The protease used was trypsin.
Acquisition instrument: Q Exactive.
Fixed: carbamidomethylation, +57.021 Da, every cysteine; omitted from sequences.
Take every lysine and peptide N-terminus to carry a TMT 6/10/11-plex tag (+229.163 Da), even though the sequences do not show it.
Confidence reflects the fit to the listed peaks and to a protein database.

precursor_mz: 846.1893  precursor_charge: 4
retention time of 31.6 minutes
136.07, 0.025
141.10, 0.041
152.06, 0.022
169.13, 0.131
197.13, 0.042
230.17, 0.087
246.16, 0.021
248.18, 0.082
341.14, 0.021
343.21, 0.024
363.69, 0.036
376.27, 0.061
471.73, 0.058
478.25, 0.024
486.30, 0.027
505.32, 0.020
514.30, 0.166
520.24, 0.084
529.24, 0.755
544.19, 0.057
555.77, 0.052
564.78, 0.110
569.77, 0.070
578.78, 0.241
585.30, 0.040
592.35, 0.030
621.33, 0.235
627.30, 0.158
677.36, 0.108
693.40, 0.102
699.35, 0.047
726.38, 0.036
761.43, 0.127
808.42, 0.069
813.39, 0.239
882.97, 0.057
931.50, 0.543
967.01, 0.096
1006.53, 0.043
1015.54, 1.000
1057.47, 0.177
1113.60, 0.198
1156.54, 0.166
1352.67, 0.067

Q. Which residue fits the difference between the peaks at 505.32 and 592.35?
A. The two peaks differ by 87.03; this matches serine (S), residue mass 87.03.

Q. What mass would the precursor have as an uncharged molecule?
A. Applying (m/z − 1.00728) × 4 yields 3380.728 Da.

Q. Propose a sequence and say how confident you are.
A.
- FHPDTDDVPVPAPAGDQKEVDTSEK (prob. 99%)

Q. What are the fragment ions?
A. {"VP internal": 197.13, "intact tag": 230.17, "PAGD internal": 341.14, "b4++": 363.69, "y1+": 376.27, "b6++": 471.73, "a2+": 486.30, "y2+": 505.32, "b2+": 514.30, "b7-H2O++": 520.24, "b7++": 529.24, "PDTDD internal": 544.19, "b8-H2O++": 569.77, "b8++": 578.78, "y3+": 592.35, "y13+++": 621.33, "b9++": 627.30, "y15+++": 677.36, "y4+": 693.40, "b4+": 726.38, "y9++": 761.43, "y5+": 808.42, "y12++": 882.97, "y13++": 931.50, "y14++": 967.01, "y15-H2O++": 1006.53, "y15++": 1015.54, "b7+": 1057.47, "y17++": 1113.60, "b8+": 1156.54, "b10+": 1352.67}